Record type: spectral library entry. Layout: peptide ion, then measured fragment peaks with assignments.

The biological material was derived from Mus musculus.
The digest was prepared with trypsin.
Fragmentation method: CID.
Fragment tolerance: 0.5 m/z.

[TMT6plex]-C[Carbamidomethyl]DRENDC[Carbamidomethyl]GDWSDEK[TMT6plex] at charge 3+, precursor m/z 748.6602
	"230.21","2"
	"376.34","7"
	"433.32","7"
	"452.92","3"
	"461.76","3"
	"474.30","4"
	"487.20","2"
	"501.55","3"
	"505.26","32" (y2)
	"506.20","4" (y2 isotope)
	"509.74","5"
	"510.35","50" (b6(2+))
	"516.14","2"
	"548.24","2"
	"576.35","3"
	"590.38","2"
	"620.20","6" (y3)
	"627.65","6"
	"632.39","2"
	"640.39","2"
	"650.30","3"
	"662.66","2"
	"667.71","6"
	"671.72","8"
	"676.32","100" (b9(2+))
	"689.28","2" (y4-H2O)
	"695.55","3"
	"696.35","4"
	"699.26","2"
	"707.26","10" (y4)
	"708.34","2" (y4 isotope)
	"713.41","5"
	"716.15","7"
	"717.99","23"
	"722.26","5"
	"724.02","2"
	"726.52","3"
	"727.44","2"
	"728.42","2"
	"730.39","13"
	"731.84","7"
	"736.79","6"
	"739.21","6"
	"739.94","6"
	"742.83","20" (prec-H2O(3+))
	"769.34","6" (b10(2+))
	"804.02","2"
	"812.80","4" (b11(2+))
	"861.95","4"
	"870.38","49" (y12(2+) or b12(2+))
	"893.28","39" (y5)
	"894.38","7" (y5 isotope)
	"934.81","6" (b13(2+))
	"943.77","2"
	"1008.01","5"
	"1019.40","3" (b6)
	"1034.97","3"
	"1036.69","3"
	"1043.73","13"
	"1044.68","8"
	"1045.53","8"
	"1208.43","2"
	"1225.39","15" (y8)
	"1226.51","4" (y8 isotope)
ID confidence: firm

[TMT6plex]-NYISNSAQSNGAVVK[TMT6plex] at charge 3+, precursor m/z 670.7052
	"375.49","2"
	"376.37","29" (y1)
	"377.21","2" (y1 isotope)
	"429.26","2"
	"474.34","3"
	"475.32","64" (y2)
	"476.22","6" (y2 isotope)
	"481.28","2"
	"490.32","1"
	"507.40","1"
	"516.42","2"
	"545.68","1"
	"554.36","2" (b8(2+))
	"556.35","1"
	"573.61","2"
	"574.39","24" (y3)
	"575.31","3" (y3 isotope)
	"597.81","4" (b9(2+))
	"618.22","1"
	"620.48","9" (b3)
	"645.70","5"
	"649.47","1"
	"654.85","3" (b10(2+))
	"656.33","1"
	"658.97","10"
	"664.71","9" (prec-H2O(3+))
	"683.47","11" (b11(2+))
	"702.40","3" (y5)
	"704.74","1"
	"710.23","11"
	"718.93","50" (b12(2+))
	"750.93","2"
	"754.48","2"
	"759.85","20" (b13-H2O(2+) or b13-NH3(2+))
	"768.45","100" (b13(2+))
	"800.41","1"
	"809.45","9"
	"816.69","2"
	"817.96","52" (b14(2+))
	"821.34","2"
	"903.41","1"
	"916.43","2"
	"979.41","3" (b7)
	"1107.59","4" (b8)
ID confidence: firm

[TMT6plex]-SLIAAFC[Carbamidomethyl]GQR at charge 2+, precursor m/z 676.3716
	"230.15","14"
	"317.18","16" (b1)
	"359.16","8"
	"376.08","11"
	"430.21","25" (b2)
	"470.18","13"
	"471.23","8"
	"474.06","8"
	"490.15","10"
	"503.16","9" (y4-NH3)
	"506.58","14"
	"520.17","10" (y4)
	"543.30","64" (b3)
	"580.00","8"
	"588.36","10"
	"614.27","28" (b4)
	"626.67","10"
	"630.32","18"
	"631.09","9"
	"632.57","9"
	"637.21","13"
	"638.38","10"
	"641.14","89"
	"644.15","18"
	"646.25","9"
	"647.19","9"
	"648.31","10"
	"649.94","38"
	"651.69","9"
	"654.84","23"
	"655.67","18"
	"657.60","9"
	"658.52","15"
	"659.17","9"
	"660.01","8"
	"661.26","20"
	"664.43","13"
	"665.31","33"
	"667.24","100"
	"668.24","10"
	"670.16","21"
	"685.28","41" (b5)
	"686.26","8" (b5 isotope)
	"709.71","9"
	"738.05","15" (y6)
	"759.37","14"
	"760.60","11"
	"776.97","13"
	"809.20","61" (y7)
	"810.45","11"
	"832.32","33" (b6)
	"840.07","12"
	"863.31","19"
	"882.27","11"
	"922.15","31" (y8)
	"992.27","14" (b7)
	"1035.33","25" (y9)
	"1122.45","19"
	"1177.19","8" (b9)
	"1193.27","10"
	"1194.28","23"
	"1195.40","15"
	"1196.39","18"
	"1197.45","16"
ID confidence: firm

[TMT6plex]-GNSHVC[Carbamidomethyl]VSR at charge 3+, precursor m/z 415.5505
	"175.01","4" (y1)
	"248.13","7"
	"260.02","3"
	"261.10","2"
	"262.10","4" (y2)
	"281.81","2"
	"290.40","18"
	"298.28","4"
	"299.22","97"
	"304.25","12" (b4-H2O(2+))
	"310.68","16" (y5(2+))
	"313.07","100" (b4(2+))
	"313.81","11"
	"348.63","7"
	"358.22","6"
	"361.19","13" (y3)
	"362.59","32" (b5(2+))
	"363.27","4"
	"371.00","3"
	"379.16","7"
	"380.74","37"
	"383.25","4"
	"385.25","4"
	"387.23","3"
	"388.84","51"
	"390.74","2"
	"393.20","3"
	"394.04","5"
	"397.29","7"
	"398.29","3"
	"399.41","3"
	"400.20","6"
	"401.23","6"
	"403.72","10"
	"405.48","3"
	"406.69","8"
	"409.65","62" (prec-H2O(3+))
	"411.25","4"
	"428.77","3"
	"442.75","13" (b6(2+))
	"446.62","4"
	"470.04","4"
	"478.01","3"
	"487.05","3"
	"488.08","20" (b3)
	"489.24","3" (b3 isotope)
	"492.11","4"
	"521.08","92" (y4)
	"522.12","12" (y4 isotope)
	"523.03","2"
	"526.78","5"
	"535.47","4"
	"544.09","3"
	"544.85","6"
	"545.71","4"
	"582.18","4"
	"583.30","3"
	"607.07","2"
	"620.09","59" (y5)
	"621.05","10" (y5 isotope)
	"625.11","26" (b4)
	"626.14","5" (b4 isotope)
	"655.13","3"
	"724.08","2"
ID confidence: firm

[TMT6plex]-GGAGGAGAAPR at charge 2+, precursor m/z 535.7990
	"175.39","6"
	"230.22","14"
	"255.23","38"
	"272.18","8" (y2)
	"281.20","6"
	"287.26","7" (b1)
	"326.30","10"
	"329.25","6"
	"344.33","6"
	"360.06","7"
	"364.74","6"
	"392.02","12"
	"415.11","19" (b3)
	"424.40","11"
	"435.12","6"
	"447.27","5"
	"456.45","5"
	"472.15","8" (b4)
	"475.56","5"
	"481.71","5"
	"483.09","14"
	"494.74","5"
	"496.59","5"
	"500.52","12"
	"501.33","7"
	"503.84","7"
	"505.43","34"
	"509.65","11"
	"511.17","6" (b5-H2O)
	"514.53","15"
	"515.13","6"
	"515.93","7"
	"517.87","24"
	"519.34","34"
	"520.72","7"
	"524.87","11"
	"526.13","5"
	"527.05","72" (prec-H2O(2+))
	"528.51","5"
	"529.66","6"
	"572.42","6"
	"599.34","6" (y7)
	"600.18","7" (b6)
	"636.05","5"
	"656.19","16" (y8)
	"657.29","24" (b7)
	"700.43","7"
	"728.16","48" (b8)
	"771.12","5"
	"772.38","5"
	"784.60","12"
	"799.37","100" (b9)
	"800.45","14" (b9 isotope)
	"824.35","13"
	"841.35","23"
	"869.41","5"
	"895.98","8"
	"898.45","14"
	"912.45","31"
	"913.37","36"
	"914.37","31"
	"915.42","50"
	"916.51","29"
	"917.27","5"
ID confidence: firm

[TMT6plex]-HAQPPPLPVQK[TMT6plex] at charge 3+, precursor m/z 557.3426
	"230.09","6"
	"332.21","7"
	"350.66","89" (y4(2+))
	"351.42","9"
	"376.19","17" (y1)
	"377.05","5" (y1 isotope)
	"380.52","5"
	"387.57","5"
	"395.94","6"
	"405.08","13"
	"406.01","4"
	"425.78","9"
	"449.21","10"
	"455.85","6" (y6(2+))
	"463.38","4"
	"471.80","12"
	"477.91","6"
	"485.80","70" (b7(2+))
	"488.06","7"
	"488.74","5"
	"504.30","49" (y2 or y7(2+))
	"517.75","5"
	"521.86","17"
	"523.06","6"
	"524.89","7"
	"530.67","15"
	"532.02","5"
	"533.10","4"
	"534.06","9" (b8(2+))
	"535.31","5"
	"536.13","9"
	"537.96","5"
	"539.01","5"
	"539.76","5"
	"540.94","19"
	"544.55","31"
	"546.00","18"
	"548.15","11" (b3-H2O)
	"550.55","7"
	"551.23","13" (prec-H2O(3+))
	"552.78","100" (y8(2+))
	"566.16","73" (b3)
	"567.19","8" (b3 isotope)
	"574.09","4"
	"583.65","20" (b9(2+))
	"584.37","12"
	"617.28","5"
	"638.95","7"
	"647.72","18" (b10(2+))
	"655.98","4"
	"694.04","5"
	"699.54","5"
	"700.22","48" (y4)
	"701.14","7" (y4 isotope)
	"720.43","7"
	"726.84","5"
	"755.48","4"
	"756.49","26"
	"757.48","18"
	"758.38","13"
	"820.12","5"
	"910.24","5"
	"970.25","36" (b7)
	"971.22","13" (b7 isotope)
ID confidence: firm